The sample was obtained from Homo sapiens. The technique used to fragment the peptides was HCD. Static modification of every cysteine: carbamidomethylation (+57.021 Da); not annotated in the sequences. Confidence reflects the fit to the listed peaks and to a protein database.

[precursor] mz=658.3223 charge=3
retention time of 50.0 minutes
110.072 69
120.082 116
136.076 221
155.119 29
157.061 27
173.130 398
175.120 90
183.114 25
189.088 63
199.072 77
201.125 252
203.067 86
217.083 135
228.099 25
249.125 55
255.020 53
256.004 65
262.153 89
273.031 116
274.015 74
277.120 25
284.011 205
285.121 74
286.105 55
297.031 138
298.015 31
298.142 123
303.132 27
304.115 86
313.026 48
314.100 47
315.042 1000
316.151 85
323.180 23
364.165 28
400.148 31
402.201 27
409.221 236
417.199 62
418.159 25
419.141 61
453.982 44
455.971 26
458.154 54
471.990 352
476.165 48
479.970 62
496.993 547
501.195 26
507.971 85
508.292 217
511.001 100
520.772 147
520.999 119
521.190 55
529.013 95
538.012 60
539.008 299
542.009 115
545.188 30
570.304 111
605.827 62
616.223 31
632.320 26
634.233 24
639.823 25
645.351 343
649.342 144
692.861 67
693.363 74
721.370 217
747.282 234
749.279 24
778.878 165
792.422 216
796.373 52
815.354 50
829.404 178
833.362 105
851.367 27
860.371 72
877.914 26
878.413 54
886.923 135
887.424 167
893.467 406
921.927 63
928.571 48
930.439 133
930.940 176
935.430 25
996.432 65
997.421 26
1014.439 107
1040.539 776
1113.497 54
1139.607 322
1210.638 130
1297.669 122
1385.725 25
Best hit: LSDTDGSSAVFTFHVFSR
ID confidence: 0.99
Next best: none close
Mods: none
Formula: C88H129N23O29
Monoisotopic mass: 1971.9327 Da
Mass error: +6.3 ppm
Bond coverage: 17 of 17
Species: Homo sapiens
Precursor neutral mass: 1971.945 Da
Order not shown by the fragments: none
Annotation:
110.072 → immonium H
120.082 → immonium F
173.130 → a2
175.120 → y1
183.114 → b2-H2O
189.088 → internal DT-CO
199.072 → internal DT-H2O
201.125 → b2
203.067 → internal SD
217.083 → internal DT
249.125 → internal FT
262.153 → y2
286.105 → internal SDT-H2O
298.142 → b3-H2O
303.132 → internal GSSA
304.115 → internal SDT
316.151 → b3
323.180 → y5++
409.221 → y3
417.199 → b4
419.141 → internal SDTD
508.292 → y4
520.772 → y8++
570.304 → y9++
605.827 → y10++
645.351 → y5
649.342 → y11++
692.861 → y12++
693.363 → y12++ 13C
721.370 → y13++
778.878 → y14++
792.422 → y6
829.404 → y15++
877.914 → y16-H2O++
878.413 → y16-NH3++
886.923 → y16++
887.424 → y16++ 13C
893.467 → y7
921.927 → y17-NH3++
930.439 → y17++
930.940 → y17++ 13C
1040.539 → y8
1139.607 → y9
1210.638 → y10
1297.669 → y11